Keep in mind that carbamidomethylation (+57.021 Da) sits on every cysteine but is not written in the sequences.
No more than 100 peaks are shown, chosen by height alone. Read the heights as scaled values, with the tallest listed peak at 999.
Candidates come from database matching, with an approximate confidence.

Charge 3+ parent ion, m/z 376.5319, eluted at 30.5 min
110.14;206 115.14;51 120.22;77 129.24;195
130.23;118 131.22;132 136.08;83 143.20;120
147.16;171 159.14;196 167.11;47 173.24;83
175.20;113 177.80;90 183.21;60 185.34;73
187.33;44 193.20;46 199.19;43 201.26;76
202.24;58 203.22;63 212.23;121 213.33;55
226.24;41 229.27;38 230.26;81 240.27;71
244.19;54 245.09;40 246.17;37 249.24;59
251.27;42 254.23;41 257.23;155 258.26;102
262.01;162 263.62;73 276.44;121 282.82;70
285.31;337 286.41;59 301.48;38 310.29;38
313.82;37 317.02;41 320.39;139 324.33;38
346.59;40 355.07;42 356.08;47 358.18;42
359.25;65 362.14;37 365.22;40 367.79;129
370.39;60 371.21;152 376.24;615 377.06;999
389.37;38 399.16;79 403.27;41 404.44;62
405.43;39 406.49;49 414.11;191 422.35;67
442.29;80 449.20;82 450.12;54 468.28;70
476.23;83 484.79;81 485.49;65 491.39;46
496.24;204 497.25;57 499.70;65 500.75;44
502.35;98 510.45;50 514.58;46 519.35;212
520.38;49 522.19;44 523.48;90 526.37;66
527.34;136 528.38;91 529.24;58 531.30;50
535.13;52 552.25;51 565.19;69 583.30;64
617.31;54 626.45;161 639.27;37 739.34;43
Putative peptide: not identified

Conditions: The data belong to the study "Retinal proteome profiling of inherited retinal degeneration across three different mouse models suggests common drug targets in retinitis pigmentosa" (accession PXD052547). The specimen is from Mus musculus. Sample details: material: retina; genotype: RhoP23H/WT heterozygous; health: retinitis pigmentosa model (autosomal dominant). Proteolysis was carried out with trypsin. Instrument used: Orbitrap Fusion Lumos. Fragmentation used: HCD. Fragment tolerance: 0.5 m/z.